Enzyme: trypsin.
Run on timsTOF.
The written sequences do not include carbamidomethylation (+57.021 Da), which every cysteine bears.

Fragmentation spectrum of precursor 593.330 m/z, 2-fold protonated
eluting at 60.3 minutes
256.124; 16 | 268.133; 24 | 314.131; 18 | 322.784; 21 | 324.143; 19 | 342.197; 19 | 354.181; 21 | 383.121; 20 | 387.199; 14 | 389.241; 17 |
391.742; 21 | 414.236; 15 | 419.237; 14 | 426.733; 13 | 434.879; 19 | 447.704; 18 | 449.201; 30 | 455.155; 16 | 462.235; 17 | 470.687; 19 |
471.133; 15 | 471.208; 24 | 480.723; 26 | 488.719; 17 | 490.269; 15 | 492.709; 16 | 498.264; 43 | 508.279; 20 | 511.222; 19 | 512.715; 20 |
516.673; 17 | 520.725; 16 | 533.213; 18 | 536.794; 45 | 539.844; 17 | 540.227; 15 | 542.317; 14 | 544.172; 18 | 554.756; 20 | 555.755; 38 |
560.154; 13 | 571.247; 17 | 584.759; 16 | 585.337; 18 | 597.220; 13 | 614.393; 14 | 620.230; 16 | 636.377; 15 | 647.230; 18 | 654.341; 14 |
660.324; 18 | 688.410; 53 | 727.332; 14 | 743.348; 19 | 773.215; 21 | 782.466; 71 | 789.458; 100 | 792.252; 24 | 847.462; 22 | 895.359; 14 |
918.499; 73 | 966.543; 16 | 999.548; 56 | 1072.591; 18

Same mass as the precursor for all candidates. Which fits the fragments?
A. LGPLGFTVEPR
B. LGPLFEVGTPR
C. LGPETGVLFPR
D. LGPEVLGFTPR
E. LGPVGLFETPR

Choose C, LGPETGVLFPR.

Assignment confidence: almost certain, 99%
Peak annotations: {"419.24": "y3", "688.41": "y6", "789.46": "y7", "918.50": "y8", "508.28": "y9^2", "536.79": "y10^2", "654.34": "b7"}